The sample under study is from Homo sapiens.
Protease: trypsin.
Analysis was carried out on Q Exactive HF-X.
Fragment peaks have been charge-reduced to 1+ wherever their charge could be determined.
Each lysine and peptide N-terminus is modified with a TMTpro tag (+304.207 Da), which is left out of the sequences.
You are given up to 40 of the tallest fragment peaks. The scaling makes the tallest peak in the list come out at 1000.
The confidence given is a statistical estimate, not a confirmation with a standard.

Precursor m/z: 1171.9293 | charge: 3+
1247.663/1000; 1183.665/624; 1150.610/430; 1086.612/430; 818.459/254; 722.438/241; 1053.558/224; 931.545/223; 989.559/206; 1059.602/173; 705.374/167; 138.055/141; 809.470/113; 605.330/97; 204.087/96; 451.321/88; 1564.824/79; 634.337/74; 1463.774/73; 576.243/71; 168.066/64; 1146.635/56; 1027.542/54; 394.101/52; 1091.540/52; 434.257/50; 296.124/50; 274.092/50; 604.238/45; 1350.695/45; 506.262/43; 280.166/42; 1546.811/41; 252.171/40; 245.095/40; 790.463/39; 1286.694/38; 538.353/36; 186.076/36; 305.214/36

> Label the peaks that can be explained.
{"1247.663": "y9", "1183.665": "y9-CH4SO", "1150.610": "y8", "1086.612": "y8-CH4SO", "818.459": "b5", "722.438": "y4", "1053.558": "y7", "931.545": "b6", "989.559": "y7-CH4SO", "1059.602": "b7", "705.374": "b4", "809.470": "y5", "451.321": "y1", "1564.824": "b12", "634.337": "b3", "1463.774": "b11", "1146.635": "b8", "394.101": "internal PES[Phospho]", "434.257": "b1", "604.238": "internal PES[Phospho]PI", "1350.695": "b10", "1546.811": "b12-H2O", "245.095": "internal PM[Oxidation]", "790.463": "a5", "1286.694": "b10-CH4SO", "538.353": "y2", "305.214": "cleaved tag"}

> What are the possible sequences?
{"EAEALLQSM[Oxidation]GLTPES[Phospho]PIVPPPM[Oxidation]SPSSK": 0.95}

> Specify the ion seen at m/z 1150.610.
The annotation at m/z 1150.610 is y8, which stands for the last 8 residues (PPMSPSSK), charge 1+.